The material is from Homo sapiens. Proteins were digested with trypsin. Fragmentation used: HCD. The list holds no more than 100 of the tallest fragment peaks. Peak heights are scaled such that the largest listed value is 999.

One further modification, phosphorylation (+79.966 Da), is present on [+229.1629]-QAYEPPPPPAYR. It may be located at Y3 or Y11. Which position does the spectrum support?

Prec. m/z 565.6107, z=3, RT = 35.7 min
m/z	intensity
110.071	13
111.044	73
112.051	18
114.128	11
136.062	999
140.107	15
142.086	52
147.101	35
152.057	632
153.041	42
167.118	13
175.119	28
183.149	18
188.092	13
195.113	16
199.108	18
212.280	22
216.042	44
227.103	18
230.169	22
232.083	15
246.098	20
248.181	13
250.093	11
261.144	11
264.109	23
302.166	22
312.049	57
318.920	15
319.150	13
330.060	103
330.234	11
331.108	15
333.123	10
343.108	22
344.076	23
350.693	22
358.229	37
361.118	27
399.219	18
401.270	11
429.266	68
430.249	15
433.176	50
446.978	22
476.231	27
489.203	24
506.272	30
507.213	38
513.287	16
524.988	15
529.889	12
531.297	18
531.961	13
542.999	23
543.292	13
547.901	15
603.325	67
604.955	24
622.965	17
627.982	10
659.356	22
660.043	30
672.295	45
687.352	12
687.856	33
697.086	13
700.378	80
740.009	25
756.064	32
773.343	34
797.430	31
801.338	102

Compatible with y5 at 603.325, y6 at 700.378 and b4 at 801.338: Y3. Not compatible: Y11. The site of modification is Y3; the peptide is [+229.1629]-QAY[+79.9663]EPPPPPAYR.

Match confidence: 0.99
Peak identities: 175.119 y1; 216.042 imm(Y(ph)); 230.169 whole tag; 302.166 y5^2+; 330.234 a1; 350.693 y6^2+; 358.229 b1; 399.219 y7^2+; 401.270 a2; 429.266 b2; 506.272 y4; 603.325 y5; 672.295 b3; 700.378 y6; 773.343 a4; 797.430 y7; 801.338 b4